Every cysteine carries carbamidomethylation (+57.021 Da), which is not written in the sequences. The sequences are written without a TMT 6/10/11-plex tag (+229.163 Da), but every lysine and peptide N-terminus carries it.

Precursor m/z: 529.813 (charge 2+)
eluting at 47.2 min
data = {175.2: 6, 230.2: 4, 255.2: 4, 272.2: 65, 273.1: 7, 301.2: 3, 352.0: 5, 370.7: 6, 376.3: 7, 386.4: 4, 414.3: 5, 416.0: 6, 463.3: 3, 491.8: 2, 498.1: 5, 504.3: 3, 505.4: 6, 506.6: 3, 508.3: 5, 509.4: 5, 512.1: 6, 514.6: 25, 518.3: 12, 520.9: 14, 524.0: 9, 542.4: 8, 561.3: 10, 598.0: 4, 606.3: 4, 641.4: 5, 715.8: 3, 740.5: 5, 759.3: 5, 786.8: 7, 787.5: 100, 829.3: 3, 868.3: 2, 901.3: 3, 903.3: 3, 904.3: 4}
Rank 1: ALFPEPR
Est. probability: 95%
Elemental formula: C47[13C]4H80N11[15N]O12 | Calculated monoisotopic mass: 1057.6123 Da | Matched intensity: 56% | Bond coverage: 5 of 6 | Species: Homo sapiens | Neutral mass: 1057.611 Da | Stretches of unproven order: P4-E5
Ion assignments: y1 at 175.2, y2-NH3 at 255.2, y2 at 272.2, b1 at 301.2, a2 at 386.4, b2 at 414.3, p-H2O 2+ at 520.9, b3 at 561.3, y6-H2O at 740.5, b5 at 787.5

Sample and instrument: Sample: Homo sapiens. Experimental condition: run type: fraction series; material: hiPSC-derived pancreatic endocrine cells and adult pancreatic islets (mixed in TMT pool); extract: basic pH reversed-phase peptide fraction. Enzyme: trypsin. The instrument was Orbitrap Fusion, and the fragmentation method was CID. The fragment scans are low resolution (about ±0.5 m/z).